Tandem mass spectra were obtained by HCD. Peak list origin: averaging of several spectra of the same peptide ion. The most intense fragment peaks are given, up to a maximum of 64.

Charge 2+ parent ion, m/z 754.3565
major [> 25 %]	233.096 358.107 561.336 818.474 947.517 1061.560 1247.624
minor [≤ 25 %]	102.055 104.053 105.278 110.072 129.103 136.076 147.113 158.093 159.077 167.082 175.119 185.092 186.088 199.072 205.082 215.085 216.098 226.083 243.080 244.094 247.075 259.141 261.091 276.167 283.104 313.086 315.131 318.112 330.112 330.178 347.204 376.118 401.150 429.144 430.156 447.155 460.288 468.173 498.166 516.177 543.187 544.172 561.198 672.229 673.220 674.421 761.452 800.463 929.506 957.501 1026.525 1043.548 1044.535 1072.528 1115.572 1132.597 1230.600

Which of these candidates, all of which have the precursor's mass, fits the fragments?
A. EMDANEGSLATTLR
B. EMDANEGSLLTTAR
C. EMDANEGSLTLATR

EMDANEGSLTLATR, labeled C. Matched ions (b and y): 13 for A, 14 for B and 16 for C.

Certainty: 99%
Fragment matches: 102.055 a1, 104.053 immonium M, 158.093 y1-NH3, 175.119 y1, 186.088 internal AN, 216.098 internal NE-CO, 226.083 internal NE-H2O, 233.096 a2, 243.080 b2-H2O, 244.094 internal NE, 247.075 internal MD, 259.141 y2-NH3, 261.091 b2, 276.167 y2, 315.131 internal ANE, 318.112 internal MDA, 330.178 y3-NH3, 347.204 y3, 358.107 b3-H2O, 376.118 b3, 429.144 b4-H2O, 430.156 internal DANE, 447.155 b4, 460.288 y4, 543.187 b5-H2O, 544.172 b5-NH3, 561.198 b5, 561.336 y5, 672.229 b6-H2O, 673.220 b6-NH3, 674.421 y6, 761.452 y7, 800.463 y8-H2O, 818.474 y8, 929.506 y9-H2O, 947.517 y9, 1043.548 y10-H2O, 1044.535 y10-NH3, 1061.560 y10, 1115.572 y11-NH3, 1132.597 y11, 1230.600 y12-NH3, 1247.624 y12